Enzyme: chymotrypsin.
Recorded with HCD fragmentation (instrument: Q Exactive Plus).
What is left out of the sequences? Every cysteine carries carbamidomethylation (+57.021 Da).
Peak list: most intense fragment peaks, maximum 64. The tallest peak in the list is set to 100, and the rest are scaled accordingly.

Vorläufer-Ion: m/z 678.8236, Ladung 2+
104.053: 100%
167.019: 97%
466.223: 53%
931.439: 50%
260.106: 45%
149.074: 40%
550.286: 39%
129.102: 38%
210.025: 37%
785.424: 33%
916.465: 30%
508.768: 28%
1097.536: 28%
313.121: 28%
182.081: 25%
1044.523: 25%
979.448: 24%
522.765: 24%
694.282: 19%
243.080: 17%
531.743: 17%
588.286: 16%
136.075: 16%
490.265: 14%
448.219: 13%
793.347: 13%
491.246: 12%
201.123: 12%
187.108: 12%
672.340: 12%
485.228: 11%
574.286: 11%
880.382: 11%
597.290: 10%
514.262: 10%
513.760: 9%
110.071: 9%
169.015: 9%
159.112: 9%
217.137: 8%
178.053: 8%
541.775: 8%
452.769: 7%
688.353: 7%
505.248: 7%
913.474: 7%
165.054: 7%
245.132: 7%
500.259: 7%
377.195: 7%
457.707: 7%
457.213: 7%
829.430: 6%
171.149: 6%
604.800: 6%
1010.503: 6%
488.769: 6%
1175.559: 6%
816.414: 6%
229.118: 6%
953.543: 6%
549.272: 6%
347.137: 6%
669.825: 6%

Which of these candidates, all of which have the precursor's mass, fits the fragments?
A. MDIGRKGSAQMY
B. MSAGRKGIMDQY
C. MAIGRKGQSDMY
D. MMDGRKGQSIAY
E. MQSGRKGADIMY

E; MQSGRKGADIMY.

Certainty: firm, 99%
What each peak is:
  182.081 y1
  313.121 y2
  1010.503 y9
  1097.536 y10
  549.272 y10^2+
  260.106 b2
  347.137 b3
  688.353 b6
  816.414 b8
  931.439 b9
  466.223 b9^2+
  1044.523 b10
  522.765 b10^2+
  1175.559 b11
  588.286 b11^2+
  243.080 b2-NH3
  457.707 b9-NH3^2+
  513.760 b10-H2O^2+
  201.123 internal DI-CO
  217.137 internal IM-CO
  229.118 internal DI
  245.132 internal IM
  104.053 M immonium
  136.075 Y immonium
  514.262 b10-H2O^2+ M+1